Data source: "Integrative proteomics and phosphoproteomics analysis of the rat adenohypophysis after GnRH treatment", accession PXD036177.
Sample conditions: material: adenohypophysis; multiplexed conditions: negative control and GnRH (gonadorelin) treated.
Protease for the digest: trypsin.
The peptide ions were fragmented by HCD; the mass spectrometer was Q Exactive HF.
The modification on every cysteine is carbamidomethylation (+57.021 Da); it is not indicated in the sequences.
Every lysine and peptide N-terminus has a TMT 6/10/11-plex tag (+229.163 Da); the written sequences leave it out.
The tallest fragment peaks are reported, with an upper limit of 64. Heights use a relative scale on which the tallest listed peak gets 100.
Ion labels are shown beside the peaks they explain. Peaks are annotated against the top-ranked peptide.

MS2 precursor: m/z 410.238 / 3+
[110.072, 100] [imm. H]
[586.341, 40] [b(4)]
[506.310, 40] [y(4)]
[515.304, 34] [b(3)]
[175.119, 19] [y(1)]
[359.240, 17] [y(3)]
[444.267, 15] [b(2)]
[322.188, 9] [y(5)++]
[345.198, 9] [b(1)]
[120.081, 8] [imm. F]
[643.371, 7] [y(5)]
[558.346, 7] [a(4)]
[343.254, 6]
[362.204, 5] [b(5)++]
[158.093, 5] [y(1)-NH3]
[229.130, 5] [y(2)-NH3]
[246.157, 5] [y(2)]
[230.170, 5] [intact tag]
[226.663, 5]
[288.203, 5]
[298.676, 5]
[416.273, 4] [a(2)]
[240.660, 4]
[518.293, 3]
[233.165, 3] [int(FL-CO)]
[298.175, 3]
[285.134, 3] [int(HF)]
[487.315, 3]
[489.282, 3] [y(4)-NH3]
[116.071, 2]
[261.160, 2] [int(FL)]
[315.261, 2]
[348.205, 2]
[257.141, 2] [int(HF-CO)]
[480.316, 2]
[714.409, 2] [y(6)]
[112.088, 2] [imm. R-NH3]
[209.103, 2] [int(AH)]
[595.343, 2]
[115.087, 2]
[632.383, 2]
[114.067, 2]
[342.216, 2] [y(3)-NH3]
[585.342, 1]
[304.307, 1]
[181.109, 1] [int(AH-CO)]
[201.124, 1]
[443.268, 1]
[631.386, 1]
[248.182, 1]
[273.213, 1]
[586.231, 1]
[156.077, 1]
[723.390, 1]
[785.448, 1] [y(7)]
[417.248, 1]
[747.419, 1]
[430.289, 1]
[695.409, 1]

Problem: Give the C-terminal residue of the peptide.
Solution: R = arginine.

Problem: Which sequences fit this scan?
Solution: DVAAHFLAR
Estimated confidence: confident
Competing matches: none in contention

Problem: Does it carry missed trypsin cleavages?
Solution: Zero.

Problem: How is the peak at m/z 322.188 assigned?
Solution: The ion y(5)++ accounts for m/z 322.188: the last 5 residues (HFLAR), charge 2+.

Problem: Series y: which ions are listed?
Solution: y1, y2, y3, y4, y5, y6 and y7.